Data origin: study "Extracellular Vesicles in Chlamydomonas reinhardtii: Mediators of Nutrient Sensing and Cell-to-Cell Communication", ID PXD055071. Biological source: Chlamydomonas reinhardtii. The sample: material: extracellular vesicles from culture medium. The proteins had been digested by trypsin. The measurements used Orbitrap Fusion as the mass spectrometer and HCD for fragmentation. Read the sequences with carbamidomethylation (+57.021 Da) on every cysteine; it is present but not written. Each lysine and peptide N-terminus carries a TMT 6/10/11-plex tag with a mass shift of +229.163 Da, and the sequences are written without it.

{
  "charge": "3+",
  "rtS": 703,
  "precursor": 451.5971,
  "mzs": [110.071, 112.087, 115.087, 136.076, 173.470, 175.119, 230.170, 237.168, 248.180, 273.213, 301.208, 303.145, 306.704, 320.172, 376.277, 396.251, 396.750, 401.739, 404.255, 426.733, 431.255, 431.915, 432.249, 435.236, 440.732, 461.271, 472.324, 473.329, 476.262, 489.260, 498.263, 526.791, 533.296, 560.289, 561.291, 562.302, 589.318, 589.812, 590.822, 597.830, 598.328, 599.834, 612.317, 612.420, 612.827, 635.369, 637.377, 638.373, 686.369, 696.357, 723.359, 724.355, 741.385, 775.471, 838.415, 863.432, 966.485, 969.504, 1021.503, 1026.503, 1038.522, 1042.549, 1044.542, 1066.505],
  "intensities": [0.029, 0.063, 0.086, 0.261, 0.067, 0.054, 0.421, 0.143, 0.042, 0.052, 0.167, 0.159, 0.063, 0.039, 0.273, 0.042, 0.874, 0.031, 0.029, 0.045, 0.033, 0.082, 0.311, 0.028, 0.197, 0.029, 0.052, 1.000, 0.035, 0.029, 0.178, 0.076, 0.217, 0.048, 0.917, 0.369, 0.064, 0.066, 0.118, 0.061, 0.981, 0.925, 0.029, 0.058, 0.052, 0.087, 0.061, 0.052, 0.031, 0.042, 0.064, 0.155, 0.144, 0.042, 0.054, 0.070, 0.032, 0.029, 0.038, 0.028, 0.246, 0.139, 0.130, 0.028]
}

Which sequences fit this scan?
AMEYRPK - 0.99

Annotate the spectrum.
imm. R-NH3 at 112.087, imm. Y at 136.076, intact tag at 230.170, y2++ at 237.168, a1 at 273.213, b1 at 301.208, y3-NH3++ at 306.704, internal-YR at 320.172, y1 at 376.277, y4++ at 396.750, a2 at 404.255, b2 at 432.249, b5++ at 440.732, y5++ at 461.271, y2 at 473.329, b6++ at 489.260, y6++ at 526.791, a3 at 533.296, b3 at 561.291, a4 at 696.357, b4 at 724.355, y4-NH3 at 775.471, b5-NH3 at 863.432

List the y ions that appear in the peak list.
y1, y2, y4, y5 and y6.

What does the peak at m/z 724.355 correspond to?
m/z 724.355 is identified as b4, representing the first 4 residues (AMEY), charge 1+.

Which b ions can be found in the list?
b1, b2, b3, b4, b5 and b6.